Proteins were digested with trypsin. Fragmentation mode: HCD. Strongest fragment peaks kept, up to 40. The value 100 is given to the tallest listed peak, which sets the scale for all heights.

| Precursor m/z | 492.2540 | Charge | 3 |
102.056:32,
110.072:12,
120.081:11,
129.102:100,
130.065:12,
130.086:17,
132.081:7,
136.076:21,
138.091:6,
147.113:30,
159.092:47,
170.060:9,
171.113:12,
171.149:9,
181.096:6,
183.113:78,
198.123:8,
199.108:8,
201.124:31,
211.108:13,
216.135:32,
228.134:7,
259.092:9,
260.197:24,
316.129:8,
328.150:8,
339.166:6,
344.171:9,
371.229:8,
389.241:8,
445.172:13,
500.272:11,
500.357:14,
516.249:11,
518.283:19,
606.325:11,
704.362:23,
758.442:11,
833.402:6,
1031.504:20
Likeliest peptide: EVSKPTEWEEIK (near certain)
Error: +3.4 ppm
Matched intensity: 69%
Precursor neutral mass: 1473.740 Da
Stretches of unproven order: E1-K4, P5-T6
Fragment annotation:
- y1, 147.113
- y2, 260.197
- y3, 389.241
- y4, 518.283
- y5, 704.362
- y6, 833.402
- y8, 1031.504
- y1-H2O, 129.102
- y1-NH3, 130.086
- y3-H2O, 371.229
- y4-H2O, 500.272
- y5-NH3++, 344.171
- b2-H2O, 211.108
- a1, 102.056
- a2, 201.124
- int(PT-CO), 171.113
- int(PT-H2O), 181.096
- int(SK-H2O), 198.123
- int(PT), 199.108
- int(SK), 216.135
- int(EE), 259.092
- int(EW), 316.129
- int(PTE), 328.150
- int(EWE), 445.172
- Imm-W, 159.092